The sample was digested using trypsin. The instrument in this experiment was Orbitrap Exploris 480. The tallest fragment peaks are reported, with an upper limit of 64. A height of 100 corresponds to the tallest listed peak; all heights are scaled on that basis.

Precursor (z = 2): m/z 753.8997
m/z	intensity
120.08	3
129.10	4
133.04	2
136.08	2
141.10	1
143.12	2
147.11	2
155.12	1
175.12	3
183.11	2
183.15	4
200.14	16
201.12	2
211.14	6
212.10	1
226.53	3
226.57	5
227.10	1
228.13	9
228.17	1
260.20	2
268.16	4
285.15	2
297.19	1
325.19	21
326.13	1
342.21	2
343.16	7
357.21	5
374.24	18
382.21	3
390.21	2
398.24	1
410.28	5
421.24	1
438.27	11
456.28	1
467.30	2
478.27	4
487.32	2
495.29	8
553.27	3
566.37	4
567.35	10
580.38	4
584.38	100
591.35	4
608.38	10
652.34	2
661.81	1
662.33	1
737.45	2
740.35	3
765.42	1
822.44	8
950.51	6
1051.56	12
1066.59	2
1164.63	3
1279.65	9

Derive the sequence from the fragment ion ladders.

At charge 2+, a precursor m/z of 753.8997 gives a neutral mass of 1505.785 Da.

y fragments, read from the C-terminus, starting with one water and one proton (19.018):
y1 175.12: +156.10 = R
y3 390.21: +215.09 = tentatively N + T, or Q + S, order unknown
y4 553.27: +163.06 = Y
y5 652.34: +99.07 = V
y6 765.42: +113.08 = L/I
y7 822.44: +57.02 = G
y8 950.51: +128.07 = Q
y9 1051.56: +101.05 = T
y10 1164.63: +113.07 = L/I
y11 1279.65: +115.02 = D
Subtract the last y ion from the whole peptide (MH+): 227.14 = tentatively A + R, or L/I + N, or Q + V, order unknown

b ladder from the N-terminus, baseline proton = 1.007:
b2 228.13: +227.12 = tentatively A + R, or L/I + N, or Q + V, order unknown
b3 343.16: +115.03 = D

What the steps support is [227.12 Da]DLTQGLVY[215.09 Da]R; they leave the rest open. Leu and Ile weigh the same, so both are written L.

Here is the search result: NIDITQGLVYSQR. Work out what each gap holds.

Gap 227.12 -> NI (227.127)
Gap 215.09 -> SQ (215.091)
The peptide's calculated mass is 1505.784 Da.

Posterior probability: 0.99
Peak identities: 136.08 is immonium Y, 175.12 is y1, 200.14 is a2, 228.13 is b2, 326.13 is b3-NH3, 343.16 is b3, 390.21 is y3, 398.24 is internal QGLV, 553.27 is y4, 652.34 is y5, 765.42 is y6, 822.44 is y7, 950.51 is y8, 1051.56 is y9, 1164.63 is y10, 1279.65 is y11